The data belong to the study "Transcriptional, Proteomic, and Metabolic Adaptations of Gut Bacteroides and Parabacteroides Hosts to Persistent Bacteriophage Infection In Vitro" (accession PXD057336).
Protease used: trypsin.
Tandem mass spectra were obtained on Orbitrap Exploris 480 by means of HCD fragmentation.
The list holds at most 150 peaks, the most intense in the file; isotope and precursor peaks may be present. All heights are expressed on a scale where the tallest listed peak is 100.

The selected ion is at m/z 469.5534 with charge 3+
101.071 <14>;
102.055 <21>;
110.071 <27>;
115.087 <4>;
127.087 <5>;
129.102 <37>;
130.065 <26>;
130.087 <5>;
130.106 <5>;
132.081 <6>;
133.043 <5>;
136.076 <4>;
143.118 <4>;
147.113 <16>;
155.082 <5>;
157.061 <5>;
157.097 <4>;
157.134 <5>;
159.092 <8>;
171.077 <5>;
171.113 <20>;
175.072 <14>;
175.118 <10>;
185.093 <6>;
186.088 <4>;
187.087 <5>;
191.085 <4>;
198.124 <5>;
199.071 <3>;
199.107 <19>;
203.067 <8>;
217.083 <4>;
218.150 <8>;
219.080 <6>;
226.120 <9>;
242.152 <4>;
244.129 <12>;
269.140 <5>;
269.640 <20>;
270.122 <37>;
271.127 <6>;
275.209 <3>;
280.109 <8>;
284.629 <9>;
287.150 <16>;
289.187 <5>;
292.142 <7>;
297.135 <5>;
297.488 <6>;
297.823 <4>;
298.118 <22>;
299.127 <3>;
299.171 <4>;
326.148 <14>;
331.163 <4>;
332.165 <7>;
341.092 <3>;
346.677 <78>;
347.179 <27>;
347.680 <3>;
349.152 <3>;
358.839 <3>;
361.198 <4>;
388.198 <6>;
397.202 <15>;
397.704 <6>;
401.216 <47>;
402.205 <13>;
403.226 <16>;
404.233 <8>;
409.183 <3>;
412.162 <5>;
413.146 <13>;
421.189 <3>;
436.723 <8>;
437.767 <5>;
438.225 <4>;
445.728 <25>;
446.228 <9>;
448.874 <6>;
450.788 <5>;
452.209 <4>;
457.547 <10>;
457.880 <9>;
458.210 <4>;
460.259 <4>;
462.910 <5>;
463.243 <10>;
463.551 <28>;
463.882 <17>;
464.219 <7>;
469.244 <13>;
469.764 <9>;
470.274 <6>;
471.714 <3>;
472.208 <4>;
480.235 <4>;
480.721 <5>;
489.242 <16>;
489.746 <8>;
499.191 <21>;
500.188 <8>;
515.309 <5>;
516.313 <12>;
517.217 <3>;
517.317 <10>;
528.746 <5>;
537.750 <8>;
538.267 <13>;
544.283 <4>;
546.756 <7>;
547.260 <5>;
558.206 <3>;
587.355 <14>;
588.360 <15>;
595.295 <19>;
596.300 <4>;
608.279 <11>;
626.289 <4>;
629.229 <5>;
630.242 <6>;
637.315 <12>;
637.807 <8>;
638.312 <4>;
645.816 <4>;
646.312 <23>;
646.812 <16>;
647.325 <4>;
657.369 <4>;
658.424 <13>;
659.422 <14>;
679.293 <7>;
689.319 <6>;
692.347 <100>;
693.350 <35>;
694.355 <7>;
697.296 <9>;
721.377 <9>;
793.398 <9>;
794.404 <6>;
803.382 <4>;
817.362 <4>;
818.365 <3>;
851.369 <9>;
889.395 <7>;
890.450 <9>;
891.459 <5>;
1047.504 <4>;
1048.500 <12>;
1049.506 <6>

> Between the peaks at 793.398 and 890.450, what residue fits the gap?
Observed 97.052, residue mass 97.053, matched to proline (P).

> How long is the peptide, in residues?
The peptide is 12 residues long.

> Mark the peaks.
m/z 692.35: y6+
m/z 346.68: y6++
m/z 401.22: y3+
m/z 693.35: y6+ M+1
m/z 463.55: p-H2O+++
m/z 347.18: y6++ M+1
m/z 110.07: Imm-H
m/z 445.73: y8++
m/z 298.12: b2-NH3+
m/z 102.06: Imm-E
m/z 499.19: b4-H2O+
m/z 171.11: int. PT-CO
m/z 269.64: y4++
m/z 595.30: y5+
m/z 199.11: int. PT
m/z 463.88: p-H2O+++ M+1
m/z 489.24: y9++
m/z 287.15: a2+
m/z 397.20: y7++
m/z 101.07: a1+
m/z 175.07: int. DS-CO
m/z 538.27: y4+
m/z 413.15: b3-NH3+
m/z 175.12: y1+
m/z 446.23: y8++ M+1
m/z 697.30: b6-H2O+
m/z 851.37: b8-H2O+
m/z 793.40: y7+
m/z 890.45: y8+
m/z 436.72: y8-H2O++
m/z 159.09: Imm-W
m/z 489.75: y9++ M+1
m/z 203.07: int. DS
m/z 537.75: y10-H2O++
m/z 546.76: y10++
m/z 464.22: p-H2O+++ M+2
m/z 292.14: int. PGH
m/z 694.36: y6+ M+2
m/z 388.20: y7-H2O++
m/z 185.09: int. SP
m/z 397.70: y7++ M+1
m/z 794.40: y7+ M+1
m/z 297.14: b2-H2O+
m/z 127.09: int. PG-CO
m/z 547.26: y10++ M+1
m/z 155.08: int. PG
m/z 412.16: b3-H2O+
m/z 891.46: y8+ M+1
m/z 596.30: y5+ M+1
m/z 480.24: y9-H2O++
m/z 157.10: int. SP-CO
m/z 347.68: y6++ M+2

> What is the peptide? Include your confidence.
QWDSPTPGHPER [0.99]
Probably co-isolated: LDKSDEEAINAAK (3+, m/z 468.57): y1+ 147.11, y2+ 218.15, y3+ 289.19, y5+ 516.31, y6+ 587.36, b7+ 817.36